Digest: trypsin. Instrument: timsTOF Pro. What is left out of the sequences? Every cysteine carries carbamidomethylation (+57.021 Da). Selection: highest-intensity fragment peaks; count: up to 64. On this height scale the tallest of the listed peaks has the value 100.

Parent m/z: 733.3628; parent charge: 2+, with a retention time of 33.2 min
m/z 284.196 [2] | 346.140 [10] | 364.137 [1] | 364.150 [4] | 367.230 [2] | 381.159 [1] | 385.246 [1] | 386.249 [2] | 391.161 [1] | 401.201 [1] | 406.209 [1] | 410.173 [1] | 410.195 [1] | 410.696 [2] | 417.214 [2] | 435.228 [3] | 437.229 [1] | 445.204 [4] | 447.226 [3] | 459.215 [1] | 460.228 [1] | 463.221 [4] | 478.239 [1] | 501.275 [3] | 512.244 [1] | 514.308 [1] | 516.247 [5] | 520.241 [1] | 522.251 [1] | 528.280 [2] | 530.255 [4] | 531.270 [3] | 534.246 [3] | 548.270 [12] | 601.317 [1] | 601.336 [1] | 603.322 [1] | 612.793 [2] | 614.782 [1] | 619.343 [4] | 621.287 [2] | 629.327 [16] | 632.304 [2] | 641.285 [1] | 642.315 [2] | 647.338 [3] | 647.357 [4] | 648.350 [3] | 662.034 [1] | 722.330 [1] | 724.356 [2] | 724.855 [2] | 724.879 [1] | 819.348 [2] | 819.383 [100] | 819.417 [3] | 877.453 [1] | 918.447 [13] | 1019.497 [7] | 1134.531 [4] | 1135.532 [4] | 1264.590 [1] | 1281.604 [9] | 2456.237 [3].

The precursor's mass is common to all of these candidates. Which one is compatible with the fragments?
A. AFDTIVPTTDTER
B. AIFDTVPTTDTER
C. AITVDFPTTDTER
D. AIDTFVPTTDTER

Answer: B (AIFDTVPTTDTER). Matched ions (b and y): 8 for A, 12 for B, 8 for C and 10 for D.

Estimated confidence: near certain
Fragment annotation: [(819.383, "y7+"), (629.327, "b6-H2O+"), (918.447, "y8+"), (548.270, "b5+"), (346.140, "int(FDT-H2O)"), (1281.604, "y11+"), (1019.497, "y9+"), (463.221, "int(FDTV)"), (1135.532, "y10+ isotope"), (619.343, "a6+"), (364.150, "int(FDT)"), (1134.531, "y10+"), (530.255, "b5-H2O+"), (447.226, "b4+"), (647.338, "b6+"), (724.855, "p-NH3++"), (724.356, "p-H2O++"), (632.304, "y11-H2O++"), (621.287, "y5+"), (722.330, "y6+"), (410.195, "y7++"), (1264.590, "y11-NH3+"), (520.241, "y4+")]